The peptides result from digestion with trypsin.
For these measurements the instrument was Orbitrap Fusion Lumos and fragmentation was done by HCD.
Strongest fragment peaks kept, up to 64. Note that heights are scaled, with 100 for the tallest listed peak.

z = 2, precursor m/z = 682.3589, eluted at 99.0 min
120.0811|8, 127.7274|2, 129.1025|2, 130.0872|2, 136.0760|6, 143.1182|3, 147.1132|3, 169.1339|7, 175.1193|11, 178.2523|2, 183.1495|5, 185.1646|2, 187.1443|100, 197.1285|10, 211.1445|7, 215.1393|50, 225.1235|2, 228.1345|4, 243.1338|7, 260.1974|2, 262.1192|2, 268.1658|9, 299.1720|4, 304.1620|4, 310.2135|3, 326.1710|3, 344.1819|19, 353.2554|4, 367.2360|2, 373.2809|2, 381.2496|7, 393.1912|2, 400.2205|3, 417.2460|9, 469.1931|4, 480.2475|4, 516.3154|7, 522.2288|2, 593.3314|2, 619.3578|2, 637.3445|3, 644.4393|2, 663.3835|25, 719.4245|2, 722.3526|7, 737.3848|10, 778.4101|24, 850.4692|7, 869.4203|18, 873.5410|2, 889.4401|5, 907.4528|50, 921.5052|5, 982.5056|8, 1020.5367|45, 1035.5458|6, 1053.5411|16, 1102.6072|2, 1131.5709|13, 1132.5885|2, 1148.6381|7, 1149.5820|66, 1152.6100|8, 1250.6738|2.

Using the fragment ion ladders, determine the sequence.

Precursor: m/z 682.3589; charge: 2+; neutral mass: 1362.703 Da.

y ladder as read from the C-terminus, with water plus a proton (19.018) as the base:
y1 175.1193: +156.1015 = R
y2 304.1620: +129.0427 = E
y3 417.2460: +113.0840 = L/I
y4 516.3154: +99.0694 = V
y5 663.3835: +147.0681 = F
y6 778.4101: +115.0266 = D
y7 907.4528: +129.0427 = E
y8 1020.5367: +113.0839 = L/I
y9 1149.5820: +129.0453 = E
Interval from the last y ion to the full peptide (MH+): 214.13 = a gap (could be L/I + T, in either order)

b series, N-terminal residue first, counted from a proton (1.007):
b2 215.1393: +214.1320 = a gap (could be L/I + T, in either order)
b3 344.1819: +129.0426 = E

Reading, N- to C-terminus: (214.1320 Da)ELEDFVLER (unresolved stretches are given as masses). Each L may be isoleucine.

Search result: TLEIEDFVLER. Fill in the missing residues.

The gap of 214.1320 is TL, calculated 214.132.
Whole peptide: calculated 1362.703 Da, measured 1362.703.

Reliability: confident
Labelled peaks:
mz,ion
120.0811,immonium F
175.1193,y1
187.1443,a2
197.1285,b2-18
215.1393,b2
225.1235,LE-18 internal
243.1338,LE internal
304.1620,y2
326.1710,b3-18
344.1819,b3
400.2205,y3-17
417.2460,y3
516.3154,y4
663.3835,y5
778.4101,y6
889.4401,y7-18
907.4528,y7
1020.5367,y8
1131.5709,y9-18
1149.5820,y9
Likely co-fragmented peptide: TILNALGSLGFEK [z=2] - y1 147.1132, y4 480.2475, y5 593.3314, y7 737.3848, y8 850.4692, y9 921.5052, y10 1035.5458, y11 1148.6381